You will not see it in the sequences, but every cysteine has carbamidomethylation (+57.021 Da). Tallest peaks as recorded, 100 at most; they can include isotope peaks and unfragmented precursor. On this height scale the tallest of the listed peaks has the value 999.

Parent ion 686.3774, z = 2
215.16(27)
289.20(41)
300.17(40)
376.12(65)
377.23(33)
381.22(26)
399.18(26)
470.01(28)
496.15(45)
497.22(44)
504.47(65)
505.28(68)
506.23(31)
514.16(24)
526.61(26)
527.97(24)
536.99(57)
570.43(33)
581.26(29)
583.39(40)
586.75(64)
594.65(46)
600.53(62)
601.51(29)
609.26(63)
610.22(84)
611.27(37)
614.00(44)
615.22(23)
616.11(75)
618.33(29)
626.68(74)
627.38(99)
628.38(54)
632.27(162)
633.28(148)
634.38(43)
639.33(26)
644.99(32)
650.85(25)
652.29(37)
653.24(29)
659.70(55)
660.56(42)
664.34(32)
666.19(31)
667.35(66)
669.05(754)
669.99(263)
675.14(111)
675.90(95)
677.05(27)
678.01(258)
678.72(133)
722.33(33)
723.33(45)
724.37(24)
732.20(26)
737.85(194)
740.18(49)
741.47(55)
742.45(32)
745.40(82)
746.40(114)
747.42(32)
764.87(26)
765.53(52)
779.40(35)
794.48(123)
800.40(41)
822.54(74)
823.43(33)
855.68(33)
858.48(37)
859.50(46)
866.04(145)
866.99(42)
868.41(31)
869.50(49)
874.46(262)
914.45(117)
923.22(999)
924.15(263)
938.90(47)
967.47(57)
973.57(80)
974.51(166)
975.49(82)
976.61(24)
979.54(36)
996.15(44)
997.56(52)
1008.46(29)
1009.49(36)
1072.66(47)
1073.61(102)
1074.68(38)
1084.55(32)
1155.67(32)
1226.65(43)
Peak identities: y6 at 632.27, b6 at 627.38, y7 at 745.40, y9 at 973.57, y4 at 376.12, b6-H2O at 609.26, b6+i at 628.38, y10 at 1072.66, b5-H2O at 496.15, y3 at 289.20, b3 at 300.17, y8 at 858.48, b9-NH3 at 979.54, b7-H2O at 722.33, b8 at 868.41, b4 at 399.18, b4-H2O at 381.22, b5 at 514.16
Proposed peptide: EAVVDLIQQSAAK
How sure: 0.90
PTMs: none | Molecular formula: C59H102N16O21 | Calculated mass: 1370.7405 Da | Bonds covered: 8 of 12 | From protein: Uncharacterized protein (CHLRE_06g291300v5, A8J2J1) | Protein positions: 28-40 | Residues whose order the peaks leave open: E1-V3, A11-K13

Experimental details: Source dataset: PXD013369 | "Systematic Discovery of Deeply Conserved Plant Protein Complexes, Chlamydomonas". Organism: Chlamydomonas reinhardtii. Recorded for this sample: run type: fraction series; strain: UTEX 2337 (cell wall-less); material: whole cells; extract: nuclear extract (CelLytic PN kit); method: size exclusion fractionation (BioSep-SEC-s4000), Orbitrap Fusion; fraction: 14. Digestion of the proteins employed trypsin. Fragment m/z values are accurate only to about 0.5.